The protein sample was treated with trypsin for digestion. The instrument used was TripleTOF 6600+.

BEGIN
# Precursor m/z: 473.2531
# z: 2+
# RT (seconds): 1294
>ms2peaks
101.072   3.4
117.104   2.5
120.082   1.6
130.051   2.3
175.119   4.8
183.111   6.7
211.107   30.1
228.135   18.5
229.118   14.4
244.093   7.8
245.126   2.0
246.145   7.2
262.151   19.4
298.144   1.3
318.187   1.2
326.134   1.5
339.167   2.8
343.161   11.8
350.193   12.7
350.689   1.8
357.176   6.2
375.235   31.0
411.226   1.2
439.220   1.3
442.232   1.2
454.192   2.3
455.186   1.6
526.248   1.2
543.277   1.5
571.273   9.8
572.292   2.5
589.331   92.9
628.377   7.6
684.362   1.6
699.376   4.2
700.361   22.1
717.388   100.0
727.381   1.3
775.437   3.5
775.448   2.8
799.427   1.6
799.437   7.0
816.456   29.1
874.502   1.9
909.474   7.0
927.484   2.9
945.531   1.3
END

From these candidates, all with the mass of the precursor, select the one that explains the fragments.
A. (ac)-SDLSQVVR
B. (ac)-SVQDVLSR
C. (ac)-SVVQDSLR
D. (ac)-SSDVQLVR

Option B. Ion matches (b and y): 3 for A, 11 for B, 7 for C and 3 for D.

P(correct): 0.99
Fragment ions:
- 101.072: Q immonium
- 130.051: b1
- 175.119: y1
- 211.107: b2-H2O
- 228.135: VQ internal
- 229.118: b2
- 244.093: QD internal
- 245.126: y2-NH3
- 262.151: y2
- 339.167: b3-H2O
- 343.161: VQD internal
- 350.193: y6-H2O++
- 350.689: y6-NH3++
- 357.176: b3
- 375.235: y3
- 442.232: VQDV internal
- 454.192: b4-H2O
- 543.277: a5
- 571.273: b5
- 589.331: y5
- 684.362: b6
- 699.376: y6-H2O
- 700.361: y6-NH3
- 717.388: y6
- 799.427: y7-NH3
- 816.456: y7